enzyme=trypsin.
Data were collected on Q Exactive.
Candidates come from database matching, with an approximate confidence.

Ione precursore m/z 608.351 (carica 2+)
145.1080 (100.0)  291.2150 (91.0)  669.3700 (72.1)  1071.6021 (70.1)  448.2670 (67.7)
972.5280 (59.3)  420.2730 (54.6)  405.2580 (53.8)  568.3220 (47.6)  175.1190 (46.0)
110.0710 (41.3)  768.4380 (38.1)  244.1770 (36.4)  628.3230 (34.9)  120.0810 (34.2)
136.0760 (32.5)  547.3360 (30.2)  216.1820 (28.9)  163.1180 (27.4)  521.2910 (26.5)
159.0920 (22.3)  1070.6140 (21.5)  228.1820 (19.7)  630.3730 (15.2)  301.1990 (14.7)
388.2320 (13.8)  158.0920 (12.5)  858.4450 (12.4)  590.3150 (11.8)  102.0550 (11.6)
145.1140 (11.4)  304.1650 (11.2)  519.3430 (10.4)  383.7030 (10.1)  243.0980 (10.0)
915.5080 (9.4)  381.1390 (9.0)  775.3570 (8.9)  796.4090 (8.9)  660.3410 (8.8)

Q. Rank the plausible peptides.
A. [iTRAQ4plex]-VGFVTYNK[iTRAQ4plex] [near certain]

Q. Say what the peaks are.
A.
- intact tag, 145.11
- y(1), 291.22
- y(4), 669.37
- b(3), 448.27
- y(7), 972.53
- a(3), 420.27
- y(2), 405.26
- y(3), 568.32
- y(5), 768.44
- b(1), 244.18
- imm F, 120.08
- imm Y, 136.08
- b(4), 547.34
- a(1), 216.18
- b(5)-18, 630.37
- b(2), 301.20
- y(2)-17, 388.23
- internal GFV, 304.17
- a(4), 519.34
- y(6), 915.51

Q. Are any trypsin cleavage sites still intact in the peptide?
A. Zero.

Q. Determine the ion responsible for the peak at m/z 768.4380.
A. m/z 768.4380 is labelled y(5), which refers to the last 5 residues (VTYNK), charge 1+.

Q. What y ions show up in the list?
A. y1, y2, y3, y4, y5, y6 and y7.